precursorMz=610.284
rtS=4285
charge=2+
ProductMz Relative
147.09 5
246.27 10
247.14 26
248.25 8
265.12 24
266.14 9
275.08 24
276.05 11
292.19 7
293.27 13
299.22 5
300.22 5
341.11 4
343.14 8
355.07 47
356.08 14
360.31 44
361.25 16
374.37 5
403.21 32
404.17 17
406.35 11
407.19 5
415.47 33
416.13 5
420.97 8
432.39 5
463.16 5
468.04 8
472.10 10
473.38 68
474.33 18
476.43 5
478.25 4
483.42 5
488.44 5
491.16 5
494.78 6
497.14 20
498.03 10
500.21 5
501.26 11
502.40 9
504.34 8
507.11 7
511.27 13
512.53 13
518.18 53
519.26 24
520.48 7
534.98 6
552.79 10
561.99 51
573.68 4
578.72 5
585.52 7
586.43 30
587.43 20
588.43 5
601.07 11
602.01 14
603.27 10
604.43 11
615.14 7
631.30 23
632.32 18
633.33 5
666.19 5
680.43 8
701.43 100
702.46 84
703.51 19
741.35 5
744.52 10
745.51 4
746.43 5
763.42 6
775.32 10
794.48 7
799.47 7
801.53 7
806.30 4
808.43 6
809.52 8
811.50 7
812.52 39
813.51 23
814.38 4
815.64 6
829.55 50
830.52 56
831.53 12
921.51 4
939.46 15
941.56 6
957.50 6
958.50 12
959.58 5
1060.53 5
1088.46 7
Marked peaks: 147.09 y1 | 275.08 y2 | 501.26 y4-NH3 | 518.18 b5 or y4 | 741.35 y7-H2O | 830.52 y8 | 831.53 y8 13C | 941.56 y9-H2O
Proposed peptide: EMEAGSPENKK
How sure: 0.80
Alternatives: another sequence or form, 0.20
Precursor neutral mass: 1218.553 Da

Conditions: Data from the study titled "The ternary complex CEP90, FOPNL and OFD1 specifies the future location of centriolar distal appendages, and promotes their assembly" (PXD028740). The sample is from Homo sapiens. Sample conditions: strain: HEK293 Flp-In T-REx; material: centrosome-nucleus complexes; extract: streptavidin pull-down (BioID). Proteins were cut into peptides with trypsin. The instrument in this experiment was Orbitrap Fusion; ions were fragmented by CID. Low-resolution MS/MS; allow 0.5 m/z on fragment masses.